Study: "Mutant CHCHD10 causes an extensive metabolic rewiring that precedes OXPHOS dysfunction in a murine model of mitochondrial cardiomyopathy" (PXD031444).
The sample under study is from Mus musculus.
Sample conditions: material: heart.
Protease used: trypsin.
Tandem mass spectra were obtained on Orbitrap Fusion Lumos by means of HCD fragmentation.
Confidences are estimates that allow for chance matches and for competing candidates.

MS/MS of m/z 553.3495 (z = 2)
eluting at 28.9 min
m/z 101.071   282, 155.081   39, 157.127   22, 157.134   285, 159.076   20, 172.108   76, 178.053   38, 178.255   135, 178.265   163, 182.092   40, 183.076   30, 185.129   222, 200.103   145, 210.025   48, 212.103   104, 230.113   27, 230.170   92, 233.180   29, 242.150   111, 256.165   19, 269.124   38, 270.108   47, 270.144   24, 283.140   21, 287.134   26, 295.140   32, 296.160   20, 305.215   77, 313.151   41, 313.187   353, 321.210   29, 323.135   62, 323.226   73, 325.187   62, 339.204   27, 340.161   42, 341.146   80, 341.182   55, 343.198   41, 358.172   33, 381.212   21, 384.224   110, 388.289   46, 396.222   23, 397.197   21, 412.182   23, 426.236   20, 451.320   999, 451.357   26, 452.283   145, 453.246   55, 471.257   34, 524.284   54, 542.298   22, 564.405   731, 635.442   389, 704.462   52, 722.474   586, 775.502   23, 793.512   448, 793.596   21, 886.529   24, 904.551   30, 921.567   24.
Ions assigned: 451.320 y1 | 564.405 y2 | 722.474 y4 | 793.512 y5 | 635.442 y3 | 313.187 b3 | 157.134 a2 | 101.071 immonium Q | 185.129 b2 | 200.103 int. QA | 452.283 y6-H2O++ | 242.150 int. LQ | 384.224 b4 | 212.103 int. ASA-H2O | 305.215 cleaved tag | 172.108 int. QA-CO | 453.246 b5-H2O | 524.284 b6-H2O | 704.462 y4-H2O | 343.198 int. ASAL | 269.124 int. QAS-H2O | 471.257 b5 | 358.172 int. QASA | 904.551 y6-NH3 | 230.113 int. ASA | 287.134 int. QAS | 921.567 y6 | 775.502 y5-H2O | 542.298 b6 | 296.160 b3-NH3 | 159.076 int. AS
Assignment: ALQASALK[+304.2071]
Posterior probability: 99%
PTMs: a TMTpro tag on K8 | Formula: C43[13C]7H89N11[15N]2O14 | Bonds covered: 6 of 7 | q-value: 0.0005 | Observed mass: 1104.684 Da